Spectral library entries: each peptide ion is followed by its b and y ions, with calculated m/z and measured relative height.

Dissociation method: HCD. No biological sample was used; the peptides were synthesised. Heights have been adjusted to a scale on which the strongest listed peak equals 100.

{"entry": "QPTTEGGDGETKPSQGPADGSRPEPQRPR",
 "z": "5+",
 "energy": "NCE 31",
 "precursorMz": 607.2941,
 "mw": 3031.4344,
 "peakList": [[226.119, 6, "b2"], [327.196, 23, "y5^2"], [393.883, 37, "y10^3"], [432.225, 5, "y11^3"], [488.255, 13, "y13^3"], [507.262, 13, "y14^3"], [557.257, 3, "b5"], [578.959, 8, "y16^3"], [590.321, 14, "y10^2"], [601.270, 20, "b12^2"], [611.310, 100, "y17^3"], [654.008, 9, "y18^3"], [683.353, 12, "y12^2"], [687.691, 11, "y19^3"], [731.879, 13, "y13^2"], [749.712, 10, "y21^3"], [760.390, 16, "y14^2"], [807.062, 4, "y23^3"], [826.069, 13, "y24^3"], [867.935, 5, "y16^2"], [869.083, 5, "y25^3"], [916.462, 9, "y17^2"]]}

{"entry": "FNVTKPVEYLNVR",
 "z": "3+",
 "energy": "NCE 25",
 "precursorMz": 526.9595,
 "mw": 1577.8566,
 "peakList": [[175.119, 2, "y1"], [251.161, 3, "y4^2"], [262.119, 61, "b2"], [274.187, 3, "y2"], [332.692, 10, "y5^2"], [361.187, 8, "b3"], [388.230, 28, "y3"], [393.729, 1, "b7^2"], [397.214, 1, "y6^2"], [458.250, 2, "b8^2"], [462.235, 2, "b4"], [495.274, 17, "y8^2"], [501.314, 29, "y4"], [539.782, 1, "b9^2"], [559.322, 20, "y9^2"], [590.330, 1, "b5"], [609.846, 44, "y10^2"], [659.380, 100, "y11^2"], [664.378, 33, "y5"], [716.401, 59, "y12^2"], [786.451, 2, "b7"], [793.420, 13, "y6"], [892.489, 2, "y7"], [915.493, 7, "b8"], [989.541, 45, "y8"], [1078.557, 3, "b9"], [1117.636, 1, "y9"], [1218.684, 1, "y10"]]}

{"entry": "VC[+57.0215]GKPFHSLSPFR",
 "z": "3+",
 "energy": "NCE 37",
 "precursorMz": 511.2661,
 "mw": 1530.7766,
 "peakList": [[175.119, 29, "y1"], [210.124, 3, "y3^2"], [260.106, 11, "b2"], [322.187, 2, "y2"], [419.240, 25, "y3"], [422.227, 38, "y7^2"], [457.221, 1, "b8^2"], [495.761, 7, "y8^2"], [506.272, 38, "y4"], [544.288, 34, "y9^2"], [608.335, 6, "y10^2"], [619.356, 35, "y5"], [636.846, 7, "y11^2"], [706.388, 100, "y6"], [716.861, 17, "y12^2"], [843.447, 36, "y7"], [913.435, 1, "b8"], [990.516, 16, "y8"], [1087.568, 70, "y9"]]}

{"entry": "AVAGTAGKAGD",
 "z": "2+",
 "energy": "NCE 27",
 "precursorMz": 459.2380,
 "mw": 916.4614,
 "peakList": [[171.113, 78, "b2"], [242.150, 13, "b3"], [447.220, 21, "y5"], [518.257, 22, "y6"], [619.305, 15, "y7"], [676.326, 40, "y8"], [747.363, 100, "y9"]]}

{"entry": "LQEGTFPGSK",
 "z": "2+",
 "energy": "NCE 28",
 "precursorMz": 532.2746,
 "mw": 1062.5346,
 "peakList": [[147.113, 2, "y1"], [234.145, 2, "y2"], [242.150, 82, "b2"], [268.147, 1, "y5^2"], [291.166, 3, "y3"], [318.671, 1, "y6^2"], [347.182, 1, "y7^2"], [371.193, 11, "b3"], [388.219, 47, "y4"], [411.703, 1, "y8^2"], [428.214, 1, "b4"], [475.733, 15, "y9^2"], [529.262, 1, "b5"], [535.287, 10, "y5"], [636.335, 4, "y6"], [676.330, 1, "b6"], [693.357, 34, "y7"], [773.383, 1, "b7"], [822.399, 100, "y8"], [830.404, 1, "b8"], [917.436, 1, "b9"], [950.458, 4, "y9"]]}

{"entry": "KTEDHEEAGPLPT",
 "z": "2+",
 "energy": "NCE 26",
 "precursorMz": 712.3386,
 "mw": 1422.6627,
 "peakList": [[120.066, 1, "y1"], [217.118, 100, "y2"], [330.202, 1, "y3"], [359.193, 1, "b3"], [427.255, 2, "y4"], [435.185, 1, "b7^2"], [470.704, 1, "b8^2"], [474.219, 1, "b4"], [484.277, 2, "y5"], [499.215, 4, "b9^2"], [533.246, 1, "y10^2"], [547.741, 17, "b10^2"], [555.314, 1, "y6"], [604.283, 29, "b11^2"], [611.278, 2, "b5"], [652.810, 7, "b12^2"], [684.356, 1, "y7"], [740.321, 2, "b6"], [869.364, 3, "b7"], [940.401, 6, "b8"], [950.458, 1, "y9"], [997.422, 7, "b9"], [1065.485, 1, "y10"], [1094.475, 1, "b10"], [1207.559, 47, "b11"], [1295.575, 1, "y12"]]}